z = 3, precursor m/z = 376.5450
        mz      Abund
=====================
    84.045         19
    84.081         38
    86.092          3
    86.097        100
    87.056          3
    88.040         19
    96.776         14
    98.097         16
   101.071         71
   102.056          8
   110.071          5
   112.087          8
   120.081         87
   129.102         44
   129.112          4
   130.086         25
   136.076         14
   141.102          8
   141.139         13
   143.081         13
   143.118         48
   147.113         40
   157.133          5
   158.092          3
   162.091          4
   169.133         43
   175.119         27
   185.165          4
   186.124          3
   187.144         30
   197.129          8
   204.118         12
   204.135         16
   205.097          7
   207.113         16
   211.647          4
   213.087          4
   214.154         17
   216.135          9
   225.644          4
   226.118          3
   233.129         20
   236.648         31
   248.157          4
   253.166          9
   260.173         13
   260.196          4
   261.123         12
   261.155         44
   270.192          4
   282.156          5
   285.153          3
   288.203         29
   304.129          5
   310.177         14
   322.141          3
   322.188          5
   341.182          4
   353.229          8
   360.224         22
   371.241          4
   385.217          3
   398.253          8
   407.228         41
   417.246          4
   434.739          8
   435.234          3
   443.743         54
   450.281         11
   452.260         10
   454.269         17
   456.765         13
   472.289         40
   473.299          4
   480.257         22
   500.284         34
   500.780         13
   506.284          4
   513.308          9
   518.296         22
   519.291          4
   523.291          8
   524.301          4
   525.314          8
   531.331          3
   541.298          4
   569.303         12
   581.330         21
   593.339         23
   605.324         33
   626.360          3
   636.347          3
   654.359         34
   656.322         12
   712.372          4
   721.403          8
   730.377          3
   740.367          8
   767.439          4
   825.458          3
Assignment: (cam)-AIRPPEPYK
Match probability: 85%
Mods: carbamidomethylation on the N-terminus; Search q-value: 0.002; Precursor neutral mass: 1126.613 Da; Residues whose order the peaks leave open: P5-E6
Ions assigned: 84.045 -> immonium E-H2O, 84.081 -> immonium K-NH3, 86.097 -> immonium L/I, 101.071 -> a1, 102.056 -> immonium E, 112.087 -> immonium R-NH3, 129.102 -> y1-H2O, 130.086 -> y1-NH3, 136.076 -> immonium Y, 147.113 -> y1, 204.118 -> y3²⁺, 214.154 -> a2, 248.157 -> b4²⁺, 310.177 -> y2, 398.253 -> b3, 407.228 -> y3, 434.739 -> y7-H2O²⁺, 435.234 -> y7-NH3²⁺, 443.743 -> y7²⁺, 480.257 -> RPPE internal, 500.284 -> y8²⁺, 712.372 -> y6-H2O, 721.403 -> b6, 730.377 -> y6

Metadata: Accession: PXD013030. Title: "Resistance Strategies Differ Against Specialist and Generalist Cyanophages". The sample: organism: Synechococcus; treatment: cyanophage infection. Cleaved with trypsin. Instrument used: Q Exactive. Fragmentation used: HCD.